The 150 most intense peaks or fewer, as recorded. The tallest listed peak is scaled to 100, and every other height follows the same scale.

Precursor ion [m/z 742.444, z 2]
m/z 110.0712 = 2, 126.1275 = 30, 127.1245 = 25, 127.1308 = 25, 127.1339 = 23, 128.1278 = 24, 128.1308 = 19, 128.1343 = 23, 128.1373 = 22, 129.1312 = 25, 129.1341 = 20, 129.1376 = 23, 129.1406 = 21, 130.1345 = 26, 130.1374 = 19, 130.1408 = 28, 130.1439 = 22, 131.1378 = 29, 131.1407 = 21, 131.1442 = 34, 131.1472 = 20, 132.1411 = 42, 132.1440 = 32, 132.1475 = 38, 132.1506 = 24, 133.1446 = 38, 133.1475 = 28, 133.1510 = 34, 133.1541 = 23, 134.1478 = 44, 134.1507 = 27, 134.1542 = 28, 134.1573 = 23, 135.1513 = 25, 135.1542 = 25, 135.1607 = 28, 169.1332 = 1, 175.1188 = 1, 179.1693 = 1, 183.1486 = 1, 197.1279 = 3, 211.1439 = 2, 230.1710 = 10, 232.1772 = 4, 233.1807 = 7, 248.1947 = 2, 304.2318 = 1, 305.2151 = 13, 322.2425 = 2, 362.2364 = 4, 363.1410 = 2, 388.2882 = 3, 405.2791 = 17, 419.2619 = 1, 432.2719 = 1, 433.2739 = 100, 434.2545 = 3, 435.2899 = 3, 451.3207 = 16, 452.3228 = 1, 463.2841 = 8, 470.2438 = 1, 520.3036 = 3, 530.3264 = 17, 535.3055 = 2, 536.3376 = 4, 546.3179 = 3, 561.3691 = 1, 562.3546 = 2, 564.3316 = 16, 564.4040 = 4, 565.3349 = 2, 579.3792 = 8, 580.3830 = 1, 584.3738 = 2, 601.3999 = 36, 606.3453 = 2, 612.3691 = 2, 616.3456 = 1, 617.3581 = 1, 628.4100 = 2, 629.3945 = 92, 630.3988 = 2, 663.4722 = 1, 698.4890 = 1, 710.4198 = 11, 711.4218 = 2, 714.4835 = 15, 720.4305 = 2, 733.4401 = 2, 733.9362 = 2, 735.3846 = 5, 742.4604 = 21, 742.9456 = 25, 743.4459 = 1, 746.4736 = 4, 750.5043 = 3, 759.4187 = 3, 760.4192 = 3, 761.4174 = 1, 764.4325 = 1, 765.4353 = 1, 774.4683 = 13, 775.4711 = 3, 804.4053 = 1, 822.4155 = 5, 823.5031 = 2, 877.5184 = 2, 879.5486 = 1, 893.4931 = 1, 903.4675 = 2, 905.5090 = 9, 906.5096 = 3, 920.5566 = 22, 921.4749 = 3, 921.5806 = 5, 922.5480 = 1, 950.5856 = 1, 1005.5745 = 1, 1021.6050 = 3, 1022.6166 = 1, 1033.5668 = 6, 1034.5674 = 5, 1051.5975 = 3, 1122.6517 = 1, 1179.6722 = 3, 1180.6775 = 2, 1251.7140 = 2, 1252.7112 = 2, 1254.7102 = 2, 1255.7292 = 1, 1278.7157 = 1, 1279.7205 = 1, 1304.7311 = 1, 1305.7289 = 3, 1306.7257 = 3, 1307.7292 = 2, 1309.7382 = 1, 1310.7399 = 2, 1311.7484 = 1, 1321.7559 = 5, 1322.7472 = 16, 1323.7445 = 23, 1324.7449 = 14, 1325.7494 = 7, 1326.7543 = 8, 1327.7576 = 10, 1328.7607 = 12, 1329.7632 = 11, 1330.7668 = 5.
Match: [+304.2071]-GTTPLMQK[+304.2071], 99%
Modifications: a TMTpro tag on the N-terminus and a TMTpro tag on K8
Elemental formula: C53[13C]14H116N12[15N]4O18S
Calculated mass: 1482.8725 Da
Matched intensity: 66%
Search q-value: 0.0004
Order not shown by the fragments: none
Labelled peaks: reporter at 126.1275 | reporter at 127.1245 | reporter at 127.1308 | reporter at 127.1339 | reporter at 128.1278 | reporter at 128.1308 | reporter at 128.1343 | reporter at 128.1373 | reporter at 129.1312 | reporter at 129.1341 | reporter at 129.1376 | reporter at 129.1406 | reporter at 130.1345 | reporter at 130.1374 | reporter at 130.1408 | reporter at 130.1439 | reporter at 131.1378 | reporter at 131.1407 | reporter at 131.1442 | reporter at 131.1472 | reporter at 132.1411 | reporter at 132.1440 | reporter at 132.1475 | reporter at 132.1506 | reporter at 133.1446 | reporter at 133.1475 | reporter at 133.1510 | reporter at 133.1541 | reporter at 134.1478 | reporter at 134.1507 | reporter at 134.1542 | reporter at 134.1573 | reporter at 135.1513 | reporter at 135.1542 | reporter at 135.1607 | whole tag at 305.2151 | b1 at 362.2364 | a2 at 435.2899 | y1 at 451.3207 | y1+i at 452.3228 | b2 at 463.2841 | internal PLMQ at 470.2438 | a3 at 536.3376 | b3-H2O at 546.3179 | y2-H2O at 561.3691 | y2-NH3 at 562.3546 | b3 at 564.3316 | b3+i at 565.3349 | y2 at 579.3792 | y2+i at 580.3830 | y3 at 710.4198 | y3+i at 711.4218 | parent-H2O^2 at 733.4401 | parent-NH3^2 at 733.9362 | a5 at 746.4736 | b5 at 774.4683 | b5+i at 775.4711 | y4 at 823.5031 | a6 at 877.5184 | b6 at 905.5090 | b6+i at 906.5096 | y5 at 920.5566 | a7 at 1005.5745 | y6 at 1021.6050 | y6+i at 1022.6166 | b7 at 1033.5668 | b7+i at 1034.5674 | y7 at 1122.6517

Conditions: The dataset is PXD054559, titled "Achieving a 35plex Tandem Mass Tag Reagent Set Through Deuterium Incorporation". The sample was obtained from Homo sapiens. Recorded for this sample: material: cells. The protease here was trypsin. MS2 fragmentation method: HCD.